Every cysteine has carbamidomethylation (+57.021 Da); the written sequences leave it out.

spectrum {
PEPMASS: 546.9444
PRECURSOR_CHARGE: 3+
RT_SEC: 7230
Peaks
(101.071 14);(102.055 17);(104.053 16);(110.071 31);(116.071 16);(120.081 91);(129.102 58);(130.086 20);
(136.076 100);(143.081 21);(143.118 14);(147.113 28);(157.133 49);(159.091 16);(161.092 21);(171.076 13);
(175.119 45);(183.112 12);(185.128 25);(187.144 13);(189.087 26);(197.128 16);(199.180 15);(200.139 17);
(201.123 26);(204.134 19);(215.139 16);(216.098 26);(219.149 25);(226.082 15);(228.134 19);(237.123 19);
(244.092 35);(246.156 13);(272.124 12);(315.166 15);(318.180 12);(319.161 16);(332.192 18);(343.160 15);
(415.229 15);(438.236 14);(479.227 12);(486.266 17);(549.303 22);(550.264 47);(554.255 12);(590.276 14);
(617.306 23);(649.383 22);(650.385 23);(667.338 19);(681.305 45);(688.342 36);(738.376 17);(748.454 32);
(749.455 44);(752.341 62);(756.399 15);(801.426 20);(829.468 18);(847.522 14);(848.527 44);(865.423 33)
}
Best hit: STTSVNLAIAMAM[Oxidation]QGK (high, 99%)
Chemical formula: C67H119N19O24S2
Theoretical neutral mass: 1637.8117 Da
Share of listed intensity explained: 36%
Bond coverage: 10 of 15
Residues the ladder does not order: S1-T2, T3-N6, L7-A8
Peak identities:
147.113 → y1
204.134 → y2
332.192 → y3
479.227 → y4
550.264 → y5
681.305 → y6
752.341 → y7
865.423 → y8
189.087 → b2
590.276 → b6
129.102 → y1-H2O
130.086 → y1-NH3
315.166 → y3-NH3
415.229 → y4-CH4SO
486.266 → y5-CH4SO
617.306 → y6-CH4SO
688.342 → y7-CH4SO
801.426 → y8-CH4SO
171.076 → b2-H2O
272.124 → b3-H2O
161.092 → a2
101.071 → imm(Q)
104.053 → imm(M)

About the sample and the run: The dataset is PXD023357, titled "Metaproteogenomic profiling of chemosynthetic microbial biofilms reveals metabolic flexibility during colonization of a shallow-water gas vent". The sample: organism: microbial mat metagenome (Epsilon- and Gammaproteobacteria); material: filamentous microbial biofilm; setting: shallow-water marine gas vent, about 3 m depth; extract: total protein, Laemmli buffer and urea, in-gel trypsin digest; method: label-free nanoLC-MS/MS, C18, Q Exactive HF, data-dependent acquisition. Digestion enzyme: trypsin.